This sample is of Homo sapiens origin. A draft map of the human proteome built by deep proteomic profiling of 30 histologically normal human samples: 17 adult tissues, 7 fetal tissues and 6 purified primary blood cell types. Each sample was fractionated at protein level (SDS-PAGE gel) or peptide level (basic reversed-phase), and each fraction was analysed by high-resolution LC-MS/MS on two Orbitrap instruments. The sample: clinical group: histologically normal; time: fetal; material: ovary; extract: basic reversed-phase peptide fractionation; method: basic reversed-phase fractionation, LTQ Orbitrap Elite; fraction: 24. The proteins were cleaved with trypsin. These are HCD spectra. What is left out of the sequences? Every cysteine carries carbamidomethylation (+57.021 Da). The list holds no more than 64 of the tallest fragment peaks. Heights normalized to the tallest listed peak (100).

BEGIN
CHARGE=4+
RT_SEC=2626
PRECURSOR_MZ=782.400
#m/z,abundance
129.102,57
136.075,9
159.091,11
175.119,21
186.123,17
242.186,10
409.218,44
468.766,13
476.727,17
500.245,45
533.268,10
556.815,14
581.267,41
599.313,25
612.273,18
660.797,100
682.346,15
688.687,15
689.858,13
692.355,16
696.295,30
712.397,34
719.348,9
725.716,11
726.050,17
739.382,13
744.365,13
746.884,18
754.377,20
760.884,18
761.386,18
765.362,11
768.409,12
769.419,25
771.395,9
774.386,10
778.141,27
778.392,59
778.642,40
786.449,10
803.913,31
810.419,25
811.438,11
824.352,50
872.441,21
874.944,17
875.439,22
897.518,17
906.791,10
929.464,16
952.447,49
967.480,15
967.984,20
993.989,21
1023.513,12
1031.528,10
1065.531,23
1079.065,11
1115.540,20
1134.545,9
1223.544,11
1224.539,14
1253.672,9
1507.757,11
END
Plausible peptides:
* RVEDVLGKGWENHVEGQKLKQDGDSFR: 0.99
Modifications: none
Chemical formula: C135H212N42O44
Theoretical neutral mass: 3125.5643 Da
Explained intensity: 72%
Backbone bonds with an ion: 19 of 26
Source protein: Cytoplasmic dynein 1 heavy chain 1 (DYNC1H1, Q14204)
Location: 664-690
Precursor neutral mass: 3125.571 Da
Order taken from the database: R1-D4, G9-W10, G16-Q17, G23-D24, S25-F26
Assignments: 159.09 immonium W | 175.12 y1+ | 186.12 GK internal | 242.19 KL internal | 409.22 y3+ | 468.77 b9-H2O++ | 476.73 y8++ | 500.25 b4+ | 533.27 y9++ | 581.27 y5+ | 599.31 b5+ | 689.86 y12++ | 692.36 b12++ | 696.30 y6+ | 712.40 b6+ | 725.72 b19+++ | 726.05 b19+++ isotope | 754.38 y13++ | 760.88 b13++ | 761.39 b13++ isotope | 768.41 b20+++ | 769.42 b7+ | 778.14 precursor-NH3++++ | 778.39 precursor-NH3++++ isotope | 778.64 precursor-NH3++++ 2nd isotope | 803.91 y14++ | 810.42 b14++ | 824.35 y7+ | 872.44 y15++ | 874.94 b15++ | 875.44 b15++ isotope | 897.52 b8+ | 906.79 b24+++ | 929.46 y16++ | 952.45 y8+ | 967.48 b17++ | 967.98 b17++ isotope | 993.99 y17++ | 1031.53 b18++ | 1065.53 y9+ | 1079.07 b19-H2O++ | 1115.54 y19++ | 1507.76 y13+